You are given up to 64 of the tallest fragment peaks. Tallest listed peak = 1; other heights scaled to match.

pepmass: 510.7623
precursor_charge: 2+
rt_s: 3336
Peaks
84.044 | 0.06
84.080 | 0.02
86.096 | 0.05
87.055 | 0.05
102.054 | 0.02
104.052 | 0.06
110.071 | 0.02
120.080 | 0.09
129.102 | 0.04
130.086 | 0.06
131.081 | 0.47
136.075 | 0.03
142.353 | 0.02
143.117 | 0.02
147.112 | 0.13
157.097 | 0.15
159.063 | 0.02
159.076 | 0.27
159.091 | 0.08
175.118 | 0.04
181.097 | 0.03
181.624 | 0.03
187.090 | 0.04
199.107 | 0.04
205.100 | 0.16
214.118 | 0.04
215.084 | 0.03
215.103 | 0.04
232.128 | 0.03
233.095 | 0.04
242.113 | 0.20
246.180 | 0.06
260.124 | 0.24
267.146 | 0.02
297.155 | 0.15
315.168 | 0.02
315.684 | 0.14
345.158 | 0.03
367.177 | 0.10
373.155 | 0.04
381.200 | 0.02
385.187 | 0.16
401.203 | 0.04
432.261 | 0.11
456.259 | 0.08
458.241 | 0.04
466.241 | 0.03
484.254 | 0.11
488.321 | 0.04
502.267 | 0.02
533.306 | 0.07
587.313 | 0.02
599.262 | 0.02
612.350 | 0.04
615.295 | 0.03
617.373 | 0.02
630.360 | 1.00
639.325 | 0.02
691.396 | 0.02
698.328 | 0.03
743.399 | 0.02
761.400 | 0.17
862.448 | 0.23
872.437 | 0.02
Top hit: SATMPTWVK
Conf.: secure
Mods: none
Calculated monoisotopic mass: 1019.5110 Da
Precursor mass error: -0.9 ppm
Intensity explained: 76%
Bonds covered: 7 of 8
Observed mass: 1019.510 Da
Peptide ends: one end was not made by the enzyme
Peak annotations: 630.360 = y5; 131.081 = a2; 159.076 = b2; 260.124 = b3; 862.448 = y7; 242.113 = b3-H2O; 761.400 = y6; 205.100 = internal-TM-CO; 385.187 = internal-PTW; 315.684 = y5 2+; 147.112 = y1; 484.254 = internal-PTWV; 432.261 = y3; 367.177 = internal-PTW-H2O; 159.091 = imm. W; 533.306 = y4; 246.180 = y2; 130.086 = y1-NH3; 104.052 = imm. M; 458.241 = y8-H2O 2+; 233.095 = internal-TM; 199.107 = internal-PT; 373.155 = b4-H2O; 612.350 = y5-H2O; 129.102 = y1-H2O; 215.084 = internal-TM-H2O; 181.097 = internal-PT-H2O; 232.128 = a3; 84.080 = imm. K-NH3; 381.200 = y6 2+

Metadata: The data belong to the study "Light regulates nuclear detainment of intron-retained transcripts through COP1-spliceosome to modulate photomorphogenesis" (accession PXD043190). Taxon: Arabidopsis thaliana. Proteins were subjected to digestion with trypsin. Instrument used: Orbitrap Fusion. Fragmentation used: HCD.